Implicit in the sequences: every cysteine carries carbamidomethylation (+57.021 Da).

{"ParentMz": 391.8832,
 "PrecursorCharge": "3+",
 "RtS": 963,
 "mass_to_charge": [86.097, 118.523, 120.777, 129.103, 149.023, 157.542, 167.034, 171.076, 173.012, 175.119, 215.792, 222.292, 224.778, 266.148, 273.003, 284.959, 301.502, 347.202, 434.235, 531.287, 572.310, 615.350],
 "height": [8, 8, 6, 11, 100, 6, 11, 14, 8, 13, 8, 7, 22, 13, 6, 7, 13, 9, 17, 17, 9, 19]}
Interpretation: RQVTSAPSTAR
Certainty: 99%
Lower-ranked matches: none
Mods: none | Formula: C47H84N18O17 | Theoretical neutral mass: 1172.6262 Da | Precursor mass error: +1.4 ppm | From protein: WGR domain-containing protein (OGH68_25390, A0ABY6IBW6) | Neutral mass: 1172.628 Da | Residues whose order the peaks leave open: R1-S5, T9-A10
Peak annotations:
y1: 175.119
y5^2: 266.148
y3: 347.202
y4: 434.235
y5: 531.287
b5: 572.310

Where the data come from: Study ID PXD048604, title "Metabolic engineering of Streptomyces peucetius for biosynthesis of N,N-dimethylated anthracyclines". Derived from Streptomyces peucetius subsp. caesius. Cleavage enzyme: trypsin. Mass spectrometer: Q Exactive HF. Fragmentation method: HCD.